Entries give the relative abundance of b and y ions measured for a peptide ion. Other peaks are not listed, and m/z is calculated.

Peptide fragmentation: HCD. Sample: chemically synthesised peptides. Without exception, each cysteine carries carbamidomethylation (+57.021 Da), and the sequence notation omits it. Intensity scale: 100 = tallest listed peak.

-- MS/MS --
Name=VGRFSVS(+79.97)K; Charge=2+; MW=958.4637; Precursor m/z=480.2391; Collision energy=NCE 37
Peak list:
147.1128=17.0 = y1
157.0972=9.0 = b2
313.1983=46.0 = b3
323.6872=1.0 = b6²⁺
460.2667=18.0 = b4
547.2987=100.0 = b5
646.3671=47.0 = b6

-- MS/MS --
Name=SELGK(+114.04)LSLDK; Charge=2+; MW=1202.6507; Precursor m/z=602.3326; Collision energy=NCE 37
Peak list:
147.1128=19.0 = y1
217.0819=100.0 = b2
262.1397=33.0 = y2
315.1663=1.0 = b5²⁺
330.1660=5.0 = b3
375.2238=14.0 = y3
387.1874=2.0 = b4
409.2425=4.0 = y6²⁺
437.7533=4.0 = y7²⁺
462.2558=54.0 = y4
494.2953=10.0 = y8²⁺
575.3399=48.0 = y5
629.3253=3.0 = b5
742.4094=2.0 = b6
817.4778=26.0 = y6
874.4993=85.0 = y7
987.5833=42.0 = y8

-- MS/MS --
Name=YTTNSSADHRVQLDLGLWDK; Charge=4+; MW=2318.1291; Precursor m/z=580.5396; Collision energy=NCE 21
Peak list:
265.1183=19.5 = b2
613.9831=2.4 = y16³⁺
618.3246=4.9 = y5
651.9974=9.8 = y17³⁺
685.6800=100.0 = y18³⁺
686.6729=21.9 = b18³⁺
719.3625=48.8 = y19³⁺

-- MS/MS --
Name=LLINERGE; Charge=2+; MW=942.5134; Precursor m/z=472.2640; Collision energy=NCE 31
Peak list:
227.1754=24.0 = b2
359.1799=2.0 = y6²⁺
361.1830=3.0 = y3
490.2256=7.0 = y4
604.2686=53.0 = y5
717.3526=100.0 = y6
830.4366=21.0 = y7

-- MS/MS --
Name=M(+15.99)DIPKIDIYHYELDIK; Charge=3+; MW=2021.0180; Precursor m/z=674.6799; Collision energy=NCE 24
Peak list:
147.1128=13.9 = y1
260.1969=100.0 = y2
263.0696=13.9 = b2
376.1537=30.6 = b3
459.2400=8.3 = y7²⁺
597.3137=11.1 = y9²⁺
617.3505=2.8 = y5
621.8130=11.1 = b10²⁺
703.3447=2.8 = b11²⁺
767.8660=5.6 = b12²⁺
780.4138=8.3 = y6
823.9431=36.1 = y13²⁺
829.4124=5.6 = b7
880.4851=2.8 = y14²⁺
881.9214=77.8 = b14²⁺
917.4727=2.8 = y7
938.4635=2.8 = b15²⁺